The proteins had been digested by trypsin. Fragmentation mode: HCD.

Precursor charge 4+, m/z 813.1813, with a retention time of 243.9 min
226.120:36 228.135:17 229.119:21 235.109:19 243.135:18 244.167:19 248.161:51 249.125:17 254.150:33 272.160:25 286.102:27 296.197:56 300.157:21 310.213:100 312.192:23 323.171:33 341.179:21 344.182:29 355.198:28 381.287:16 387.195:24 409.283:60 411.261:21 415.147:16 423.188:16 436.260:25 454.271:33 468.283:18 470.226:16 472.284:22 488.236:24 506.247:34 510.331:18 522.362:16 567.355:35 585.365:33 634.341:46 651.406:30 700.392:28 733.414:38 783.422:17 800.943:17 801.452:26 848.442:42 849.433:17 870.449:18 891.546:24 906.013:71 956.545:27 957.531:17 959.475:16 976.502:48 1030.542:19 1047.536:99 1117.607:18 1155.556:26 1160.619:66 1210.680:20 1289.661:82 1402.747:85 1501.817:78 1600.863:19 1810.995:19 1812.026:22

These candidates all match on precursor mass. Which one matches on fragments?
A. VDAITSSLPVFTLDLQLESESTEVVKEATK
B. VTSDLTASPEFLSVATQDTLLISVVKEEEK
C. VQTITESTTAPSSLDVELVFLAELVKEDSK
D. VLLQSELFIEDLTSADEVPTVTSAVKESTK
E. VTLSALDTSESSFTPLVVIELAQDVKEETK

Best fit: E

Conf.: 0.99
Ions assigned: y2 248.16 | y4 506.25 | y5 634.34 | y6 733.41 | y7 848.44 | y8 976.50 | y9 1047.54 | y10 1160.62 | y11 1289.66 | y12 1402.75 | y13 1501.82 | y14 1600.86 | y14++ 800.94 | y16 1811.00 | y16++ 906.01 | y17++ 956.55 | b5 472.28 | b6 585.37 | b7 700.39 | y4-H2O 488.24 | y8-NH3 959.48 | b3-H2O 296.20 | b5-H2O 454.27 | b6-H2O 567.36 | b8-H2O 783.42 | b9-H2O 870.45 | internal-LD 229.12 | internal-SF 235.11 | internal-IE 243.14 | internal-FT 249.13 | internal-LSA-H2O 254.15 | internal-LSA 272.16 | internal-ALD 300.16 | internal-PLV 310.21 | internal-TPL 312.19 | internal-PLVV 409.28 | internal-TPLV 411.26 | internal-SSFT 423.19 | internal-PLVVIE 651.41